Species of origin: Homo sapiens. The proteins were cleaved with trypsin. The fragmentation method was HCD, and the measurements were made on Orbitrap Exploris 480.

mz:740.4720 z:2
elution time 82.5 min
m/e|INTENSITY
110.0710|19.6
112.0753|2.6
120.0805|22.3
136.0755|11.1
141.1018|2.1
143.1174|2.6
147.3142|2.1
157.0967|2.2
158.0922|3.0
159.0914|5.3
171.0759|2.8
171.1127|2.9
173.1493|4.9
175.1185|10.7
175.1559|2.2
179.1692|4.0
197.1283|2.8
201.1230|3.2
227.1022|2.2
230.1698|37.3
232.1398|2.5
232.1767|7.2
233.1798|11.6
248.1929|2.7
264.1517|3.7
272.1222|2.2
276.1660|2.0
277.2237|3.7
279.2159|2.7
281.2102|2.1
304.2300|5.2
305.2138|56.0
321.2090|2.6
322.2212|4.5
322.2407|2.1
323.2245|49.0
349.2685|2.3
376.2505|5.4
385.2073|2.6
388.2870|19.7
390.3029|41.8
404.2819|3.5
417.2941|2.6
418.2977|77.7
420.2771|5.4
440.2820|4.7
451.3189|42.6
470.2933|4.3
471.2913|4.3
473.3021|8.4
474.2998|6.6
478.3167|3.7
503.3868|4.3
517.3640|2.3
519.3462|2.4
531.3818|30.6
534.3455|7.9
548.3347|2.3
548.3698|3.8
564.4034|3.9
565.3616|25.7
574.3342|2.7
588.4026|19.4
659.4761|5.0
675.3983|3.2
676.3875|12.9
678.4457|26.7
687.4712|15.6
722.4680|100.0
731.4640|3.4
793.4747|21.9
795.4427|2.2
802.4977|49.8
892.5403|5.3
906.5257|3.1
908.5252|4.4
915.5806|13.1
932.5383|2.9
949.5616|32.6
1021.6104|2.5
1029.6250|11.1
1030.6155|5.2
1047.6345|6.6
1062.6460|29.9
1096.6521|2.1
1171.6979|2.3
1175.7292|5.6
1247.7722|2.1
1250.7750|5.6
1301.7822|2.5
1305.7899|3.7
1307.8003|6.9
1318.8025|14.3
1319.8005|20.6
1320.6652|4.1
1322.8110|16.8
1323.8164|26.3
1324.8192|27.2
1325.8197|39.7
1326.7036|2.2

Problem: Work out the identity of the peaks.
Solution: y1 +K(tmtpro) 451.3189, y2 +N 565.3616, y3 +I 678.4457, y4 +D 793.4747, y5 +V 892.5403, y6 +G 949.5616, y7 +I 1062.6460, b1 +(tmtpro)-I 418.2977, b2 +I 531.3818, b3 +G 588.4026, b4 +V 687.4712, b5 +D 802.4977, b6 +I 915.5806, b7 +N 1029.6250, y2-NH3 548.3347, y6-NH3 932.5383, a1 390.3029, a2 503.3868, a4 659.4761, precursor-H2O^2 731.4640, internal GVD 272.1222, internal IGVD 385.2073, intact tag 305.2138

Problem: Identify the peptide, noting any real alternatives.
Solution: (tmtpro)-IIGVDINK(tmtpro)
Probability: 0.99